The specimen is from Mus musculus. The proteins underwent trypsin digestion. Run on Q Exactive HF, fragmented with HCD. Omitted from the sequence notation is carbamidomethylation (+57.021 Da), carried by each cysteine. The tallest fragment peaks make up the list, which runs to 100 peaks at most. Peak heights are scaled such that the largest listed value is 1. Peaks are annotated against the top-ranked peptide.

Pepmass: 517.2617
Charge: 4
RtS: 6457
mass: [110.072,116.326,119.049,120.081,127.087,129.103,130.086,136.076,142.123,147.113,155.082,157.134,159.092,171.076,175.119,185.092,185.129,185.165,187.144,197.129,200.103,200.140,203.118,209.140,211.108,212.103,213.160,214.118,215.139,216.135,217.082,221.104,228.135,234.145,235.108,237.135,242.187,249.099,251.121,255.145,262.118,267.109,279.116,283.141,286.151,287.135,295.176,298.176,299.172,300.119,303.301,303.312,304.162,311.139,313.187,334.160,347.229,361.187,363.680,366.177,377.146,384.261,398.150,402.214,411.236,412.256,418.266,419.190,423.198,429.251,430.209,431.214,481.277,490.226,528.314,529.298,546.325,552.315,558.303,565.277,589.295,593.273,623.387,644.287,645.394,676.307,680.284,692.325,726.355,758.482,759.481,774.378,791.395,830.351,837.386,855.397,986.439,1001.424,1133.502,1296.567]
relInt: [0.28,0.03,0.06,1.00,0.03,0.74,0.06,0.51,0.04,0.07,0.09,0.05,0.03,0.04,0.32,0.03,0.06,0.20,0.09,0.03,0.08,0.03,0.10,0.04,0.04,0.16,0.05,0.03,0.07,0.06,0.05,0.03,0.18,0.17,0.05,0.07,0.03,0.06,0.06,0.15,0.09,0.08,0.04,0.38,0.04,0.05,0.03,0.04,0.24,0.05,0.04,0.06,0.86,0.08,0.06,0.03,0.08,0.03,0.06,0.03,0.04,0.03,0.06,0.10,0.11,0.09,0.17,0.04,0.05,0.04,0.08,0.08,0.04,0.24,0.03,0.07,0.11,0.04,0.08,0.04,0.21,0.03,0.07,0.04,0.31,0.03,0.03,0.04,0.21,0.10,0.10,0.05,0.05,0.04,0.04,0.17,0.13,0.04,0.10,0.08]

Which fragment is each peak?
y1 175.119
y2 304.162
y3 419.190
y4 490.226
y5 589.295
y6 726.355
y6++ 363.680
y7 855.397
y8 986.439
y9 1133.502
y10 1296.567
b2 213.160
b7 623.387
y2-H2O 286.151
y2-NH3 287.135
y7-H2O 837.386
a2 185.165
internal PG-CO 127.087
internal PG 155.082
internal HV-CO 209.140
internal PGG 212.103
internal HV 237.135
internal LK 242.187
internal EH-H2O 249.099
internal FM-CO 251.121
internal EH 267.109
internal FM 279.116
internal PGGA 283.141
internal FY 311.139
internal EHV 366.177
internal MEH 398.150
internal HVAD 423.198
internal PGGAF 430.209
internal PGGAFY 593.273
immonium H 110.072
immonium F 120.081
immonium Y 136.076

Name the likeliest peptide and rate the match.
{"VLKPGGAFYFMEHVADER": "almost certain, 99%"}

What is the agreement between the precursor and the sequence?
m/z (calc) = 517.2596; error = +4.1 ppm.

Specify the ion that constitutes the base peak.
The m/z 120.081 peak is immonium F, meaning the immonium ion of phenylalanine.